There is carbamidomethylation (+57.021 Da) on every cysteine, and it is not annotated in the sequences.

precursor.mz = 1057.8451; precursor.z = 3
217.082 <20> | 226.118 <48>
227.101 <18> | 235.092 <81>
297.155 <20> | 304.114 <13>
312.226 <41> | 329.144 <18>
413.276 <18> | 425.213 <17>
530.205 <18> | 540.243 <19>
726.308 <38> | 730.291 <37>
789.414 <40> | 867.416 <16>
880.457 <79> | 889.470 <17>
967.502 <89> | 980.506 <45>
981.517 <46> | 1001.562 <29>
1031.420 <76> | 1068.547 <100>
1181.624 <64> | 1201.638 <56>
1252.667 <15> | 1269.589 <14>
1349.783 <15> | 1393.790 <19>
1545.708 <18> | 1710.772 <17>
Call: SLDAGM[+15.9949]LDEHIAYLTSDAALTSPFVQSFR (fairly high)
Mods: oxidation on M6; Calculated mass: 3170.5230 Da; Intensity explained: 35%; Bond coverage: 8 of 28
Interpreted peaks: y9 (1068.547); y8 (967.502); y7 (880.457); y10 (1181.624); b14 (1545.708); b16^2+ (867.416); y11 (1252.667); b12 (1269.589); int TSD (304.114)

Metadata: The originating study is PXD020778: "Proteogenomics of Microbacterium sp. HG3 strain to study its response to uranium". Sampled organism(s): Microbacterium sp. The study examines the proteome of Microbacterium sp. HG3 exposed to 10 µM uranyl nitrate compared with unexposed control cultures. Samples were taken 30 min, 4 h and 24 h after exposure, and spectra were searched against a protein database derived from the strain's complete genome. Conditions of this sample: strain: HG3. Digest: trypsin. Instrument | Q Exactive HF.